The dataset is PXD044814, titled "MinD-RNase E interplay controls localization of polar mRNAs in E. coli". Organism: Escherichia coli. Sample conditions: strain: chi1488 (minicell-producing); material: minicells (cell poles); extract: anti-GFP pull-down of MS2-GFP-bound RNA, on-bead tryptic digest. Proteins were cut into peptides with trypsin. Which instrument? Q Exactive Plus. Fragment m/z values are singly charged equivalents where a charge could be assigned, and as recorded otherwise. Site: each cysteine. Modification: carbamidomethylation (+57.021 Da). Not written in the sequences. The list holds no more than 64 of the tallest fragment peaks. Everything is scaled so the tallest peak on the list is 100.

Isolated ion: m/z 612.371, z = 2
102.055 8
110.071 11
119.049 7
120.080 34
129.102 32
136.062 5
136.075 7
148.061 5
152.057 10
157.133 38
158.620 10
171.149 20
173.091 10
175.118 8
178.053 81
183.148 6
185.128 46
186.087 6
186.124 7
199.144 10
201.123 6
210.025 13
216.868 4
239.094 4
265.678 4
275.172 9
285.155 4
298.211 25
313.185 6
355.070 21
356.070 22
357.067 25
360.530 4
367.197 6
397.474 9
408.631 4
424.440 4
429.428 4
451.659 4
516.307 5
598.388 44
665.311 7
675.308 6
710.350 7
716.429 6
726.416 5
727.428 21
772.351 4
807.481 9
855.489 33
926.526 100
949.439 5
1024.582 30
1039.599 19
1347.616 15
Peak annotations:
Imm-E: 102.055
y1-18: 129.102
a2: 157.133
b2: 185.128
y2-17: 201.123
y3: 275.172
b3: 298.211
internal IAQ: 313.185
y6: 598.388
y7: 727.428
y8: 855.489
y9: 926.526
y10: 1039.599
Matches:
  ALIAQEPLLGAK: confident, 99%
PTMs: none | Matched intensity: 45% | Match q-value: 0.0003 | Taxon: Escherichia coli | Observed mass: 1222.727 Da | Order taken from the database: A1-L2, P7-L9, G10-K12